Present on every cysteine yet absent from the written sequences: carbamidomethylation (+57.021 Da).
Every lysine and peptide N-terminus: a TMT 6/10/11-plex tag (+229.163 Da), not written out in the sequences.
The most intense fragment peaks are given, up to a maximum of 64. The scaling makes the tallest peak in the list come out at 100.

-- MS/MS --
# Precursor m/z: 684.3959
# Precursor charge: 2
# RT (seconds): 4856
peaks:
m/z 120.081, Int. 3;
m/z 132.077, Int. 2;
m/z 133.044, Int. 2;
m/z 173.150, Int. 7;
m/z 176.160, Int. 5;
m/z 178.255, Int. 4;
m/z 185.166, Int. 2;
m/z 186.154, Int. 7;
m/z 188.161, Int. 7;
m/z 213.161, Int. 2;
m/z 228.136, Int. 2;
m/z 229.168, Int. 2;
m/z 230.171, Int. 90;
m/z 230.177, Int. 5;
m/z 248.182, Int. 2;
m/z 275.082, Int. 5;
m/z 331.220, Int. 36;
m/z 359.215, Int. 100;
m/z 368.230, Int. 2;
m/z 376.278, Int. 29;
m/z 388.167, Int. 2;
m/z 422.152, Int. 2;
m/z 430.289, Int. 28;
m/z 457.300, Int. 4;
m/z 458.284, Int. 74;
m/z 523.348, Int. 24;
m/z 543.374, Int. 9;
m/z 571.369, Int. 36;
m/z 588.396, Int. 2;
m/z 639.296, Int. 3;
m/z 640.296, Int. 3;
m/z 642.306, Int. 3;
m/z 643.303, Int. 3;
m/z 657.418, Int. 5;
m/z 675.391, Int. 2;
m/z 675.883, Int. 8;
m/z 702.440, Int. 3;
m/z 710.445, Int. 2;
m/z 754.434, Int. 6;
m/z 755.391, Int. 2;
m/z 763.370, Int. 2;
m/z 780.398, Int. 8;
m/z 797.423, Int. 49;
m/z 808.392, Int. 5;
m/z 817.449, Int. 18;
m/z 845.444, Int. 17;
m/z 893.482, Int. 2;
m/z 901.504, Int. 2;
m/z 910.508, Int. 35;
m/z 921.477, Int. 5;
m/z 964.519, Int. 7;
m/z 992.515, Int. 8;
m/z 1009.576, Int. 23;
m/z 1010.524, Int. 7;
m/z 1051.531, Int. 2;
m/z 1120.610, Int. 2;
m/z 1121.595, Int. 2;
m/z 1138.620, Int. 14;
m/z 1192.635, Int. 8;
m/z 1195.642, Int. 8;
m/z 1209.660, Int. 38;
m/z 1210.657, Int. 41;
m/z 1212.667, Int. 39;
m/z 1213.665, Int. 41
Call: EVINCFK
Reliability: 0.98
Also possible: n/a
Formula: C56[13C]8H104N12[15N]2O16S
Theoretical neutral mass: 1366.7685 Da
Precursor error: +6.4 ppm
Protein match: Thioredoxin domain protein (Dhaf_0850, B8FX27)
Residues: 64-70
Organism: Desulfitobacterium hafniense
Fragment annotation:
| m/z | ion |
|---|---|
| 120.081 | F immonium |
| 133.044 | C(cam) immonium |
| 185.166 | int VI-CO |
| 213.161 | int VI |
| 228.136 | int IN |
| 230.171 | intact tag |
| 275.082 | int NC |
| 331.220 | a1+ |
| 359.215 | b1+ |
| 376.278 | y1+ |
| 388.167 | int INC |
| 422.152 | int NCF |
| 430.289 | a2+ |
| 458.284 | b2+ |
| 523.348 | y2+ |
| 543.374 | a3+ |
| 571.369 | b3+ |
| 675.391 | parent-H2O++ |
| 675.883 | parent-NH3++ |
| 780.398 | y4-NH3+ |
| 797.423 | y4+ |
| 817.449 | a5+ |
| 845.444 | b5+ |
| 893.482 | y5-NH3+ |
| 910.508 | y5+ |
| 964.519 | a6+ |
| 992.515 | b6+ |
| 1009.576 | y6+ |

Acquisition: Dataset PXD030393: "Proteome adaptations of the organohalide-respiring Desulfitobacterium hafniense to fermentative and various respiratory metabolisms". The specimen is from Desulfitobacterium hafniense DCB-2. The sample: strain: DCB-2; material: cells; extract: OFF-Gel peptide fraction; fraction: 07. The peptides result from digestion with trypsin. Which instrument and fragmentation? Orbitrap Fusion Lumos and HCD.